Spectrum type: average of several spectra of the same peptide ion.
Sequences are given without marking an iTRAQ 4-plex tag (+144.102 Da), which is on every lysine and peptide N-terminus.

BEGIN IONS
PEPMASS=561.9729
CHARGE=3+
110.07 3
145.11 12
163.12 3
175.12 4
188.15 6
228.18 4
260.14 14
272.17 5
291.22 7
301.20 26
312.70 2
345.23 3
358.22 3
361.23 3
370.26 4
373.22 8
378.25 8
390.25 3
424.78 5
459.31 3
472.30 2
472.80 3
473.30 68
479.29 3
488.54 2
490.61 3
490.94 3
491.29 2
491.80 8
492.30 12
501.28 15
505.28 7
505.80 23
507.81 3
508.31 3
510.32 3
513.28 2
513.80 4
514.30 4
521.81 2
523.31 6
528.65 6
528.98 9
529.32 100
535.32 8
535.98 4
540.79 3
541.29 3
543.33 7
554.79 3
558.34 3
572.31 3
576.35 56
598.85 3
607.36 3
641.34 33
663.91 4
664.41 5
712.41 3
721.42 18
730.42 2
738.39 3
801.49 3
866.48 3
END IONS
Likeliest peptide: DLQAS(ph)PKPTSK
Assignment confidence: 0.99
PTMs: phosphorylation on S5; Monoisotopic mass: 1682.8970 Da
What each peak is:
- 145.11: intact tag
- 260.14: b1
- 291.22: y1
- 345.23: a2
- 370.26: int PK
- 373.22: b2
- 378.25: y2
- 424.78: y5^2
- 473.30: y6^2
- 479.29: y3
- 501.28: b3
- 505.80: b7-98^2
- 507.81: y7-98^2
- 508.31: y7-98^2+i
- 529.32: precursor-98^3
- 543.33: y8-98^2
- 554.79: b7^2
- 558.34: y4-18
- 576.35: y4
- 607.36: y9-98^2
- 641.34: b5-98
- 663.91: y10-98^2
- 664.41: y10-98^2+i
- 738.39: b6-98

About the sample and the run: Sample origin: Mus musculus. The fragments were produced by HCD.